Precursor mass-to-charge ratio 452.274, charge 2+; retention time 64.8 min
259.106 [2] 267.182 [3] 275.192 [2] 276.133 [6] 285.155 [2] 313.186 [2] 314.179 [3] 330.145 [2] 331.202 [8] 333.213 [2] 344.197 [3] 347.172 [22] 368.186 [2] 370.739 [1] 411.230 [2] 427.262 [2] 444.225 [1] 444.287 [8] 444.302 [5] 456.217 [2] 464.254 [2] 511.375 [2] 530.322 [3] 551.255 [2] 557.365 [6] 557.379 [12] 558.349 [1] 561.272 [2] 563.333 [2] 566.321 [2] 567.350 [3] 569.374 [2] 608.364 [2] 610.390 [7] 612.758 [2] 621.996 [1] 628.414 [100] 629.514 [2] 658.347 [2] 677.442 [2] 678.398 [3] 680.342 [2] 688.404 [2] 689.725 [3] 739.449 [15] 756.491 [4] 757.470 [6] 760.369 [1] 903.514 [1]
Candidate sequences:
- FQALIGVR (prob. 98%)
Modifications: none; Theoretical neutral mass: 902.5338 Da; Bond coverage: 4 of 7; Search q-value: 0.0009; Precursor neutral mass: 902.533 Da; Termini: one end was not made by the enzyme
Fragment annotation: b2-NH3 (259.106) | b2 (276.133) | int. QAL (313.186) | y3-NH3 (314.179) | b3-NH3 (330.145) | y3 (331.202) | b3 (347.172) | y4-NH3 (427.262) | y4 (444.287) | y5 (557.379) | y6 (628.414) | y7-NH3 (739.449)

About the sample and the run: Sample from Flavobacterium johnsoniae. Recorded for this sample: medium: CYE medium. The peptides come from proteins digested with trypsin. Acquisition instrument: timsTOF Pro.